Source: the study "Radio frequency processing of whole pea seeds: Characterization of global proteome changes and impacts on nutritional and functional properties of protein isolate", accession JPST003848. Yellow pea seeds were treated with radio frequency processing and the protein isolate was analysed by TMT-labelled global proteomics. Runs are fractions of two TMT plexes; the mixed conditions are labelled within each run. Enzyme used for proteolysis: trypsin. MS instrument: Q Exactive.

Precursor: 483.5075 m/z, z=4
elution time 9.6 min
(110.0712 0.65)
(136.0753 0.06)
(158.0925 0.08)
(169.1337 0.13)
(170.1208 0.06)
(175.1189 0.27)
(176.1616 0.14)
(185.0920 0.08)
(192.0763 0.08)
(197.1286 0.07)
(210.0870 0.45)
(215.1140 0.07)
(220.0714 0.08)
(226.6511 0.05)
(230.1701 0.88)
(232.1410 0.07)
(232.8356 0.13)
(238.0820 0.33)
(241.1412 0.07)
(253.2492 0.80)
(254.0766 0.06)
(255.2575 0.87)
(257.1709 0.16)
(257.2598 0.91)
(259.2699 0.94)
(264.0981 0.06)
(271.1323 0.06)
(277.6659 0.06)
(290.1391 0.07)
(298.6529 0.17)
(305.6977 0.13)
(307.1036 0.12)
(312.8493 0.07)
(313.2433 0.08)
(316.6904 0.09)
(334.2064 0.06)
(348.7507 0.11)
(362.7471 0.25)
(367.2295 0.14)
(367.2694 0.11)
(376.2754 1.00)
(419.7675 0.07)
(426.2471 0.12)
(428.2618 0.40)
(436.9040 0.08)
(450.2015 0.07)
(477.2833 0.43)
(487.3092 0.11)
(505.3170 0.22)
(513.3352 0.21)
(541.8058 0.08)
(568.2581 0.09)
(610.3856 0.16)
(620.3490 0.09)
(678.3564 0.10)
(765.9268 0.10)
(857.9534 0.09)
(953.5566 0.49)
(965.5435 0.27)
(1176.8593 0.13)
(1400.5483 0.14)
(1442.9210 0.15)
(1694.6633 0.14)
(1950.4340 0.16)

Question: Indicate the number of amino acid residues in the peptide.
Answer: It contains 11 residues.

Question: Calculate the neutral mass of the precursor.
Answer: Result 1930.001 Da; calc: (m/z − 1.00728) × 4.

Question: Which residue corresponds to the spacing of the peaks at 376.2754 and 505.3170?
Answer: Between the peaks lies a gap of 129.0416, matching glutamate (E), for which the residue mass is 129.0426.

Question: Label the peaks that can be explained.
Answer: 376.2754: y1, 505.3170: y2, 620.3490: y3, 362.7471: b2^2, 419.7675: b3^2, 953.5566: b4, 477.2833: b4^2, 541.8058: b5^2, 487.3092: y2-H2O, 110.0712: immonium H, 230.1701: whole tag

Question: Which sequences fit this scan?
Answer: [TMT6plex]-K[TMT6plex]HNDEGGDDEK[TMT6plex], 95%

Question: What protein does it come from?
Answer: Uncharacterized protein (KIW84_032973, A0A9D4XWD7, Pisum sativum), residues 38 to 48.

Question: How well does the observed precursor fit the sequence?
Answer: The error is +0.4 ppm, given a calculated m/z of 483.5073.

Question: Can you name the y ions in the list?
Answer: y1, y2 and y3.

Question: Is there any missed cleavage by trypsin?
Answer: 1 skipped, after K1.